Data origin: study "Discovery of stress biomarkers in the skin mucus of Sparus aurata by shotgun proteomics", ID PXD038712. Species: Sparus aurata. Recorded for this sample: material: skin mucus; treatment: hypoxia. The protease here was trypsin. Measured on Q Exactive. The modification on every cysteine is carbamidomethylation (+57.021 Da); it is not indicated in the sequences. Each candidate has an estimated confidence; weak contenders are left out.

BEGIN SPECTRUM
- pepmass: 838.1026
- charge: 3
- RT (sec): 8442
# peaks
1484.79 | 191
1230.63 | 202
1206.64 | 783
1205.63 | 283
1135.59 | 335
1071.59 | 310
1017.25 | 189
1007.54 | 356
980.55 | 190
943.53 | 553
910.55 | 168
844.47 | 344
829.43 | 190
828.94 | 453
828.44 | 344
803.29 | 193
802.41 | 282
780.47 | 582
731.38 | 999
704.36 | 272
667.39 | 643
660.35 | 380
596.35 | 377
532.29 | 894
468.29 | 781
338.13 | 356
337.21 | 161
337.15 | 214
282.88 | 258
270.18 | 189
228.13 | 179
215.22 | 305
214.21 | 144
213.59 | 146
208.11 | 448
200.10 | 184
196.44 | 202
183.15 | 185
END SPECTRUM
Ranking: {"LGVAYEAPTVATGFGAYLAQPLM(ox)R": "90%"}
Molecular formula: C115H178N28O33S; Error: +1.1 ppm; Intensity explained: 56%; Bond coverage: 9 of 23; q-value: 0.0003; Neutral mass: 2511.286 Da
Interpreted peaks:
int(GVA): 228.13
b3: 270.18
y4-CH4SO: 468.29
y4: 532.29
y5-CH4SO: 596.35
y5: 660.35
y6-CH4SO: 667.39
b7: 704.36
y6: 731.38
y7-CH4SO: 780.47
y7: 844.47
y8-CH4SO: 943.53
y8: 1007.54
y10-CH4SO: 1071.59
y10: 1135.59
b13: 1230.63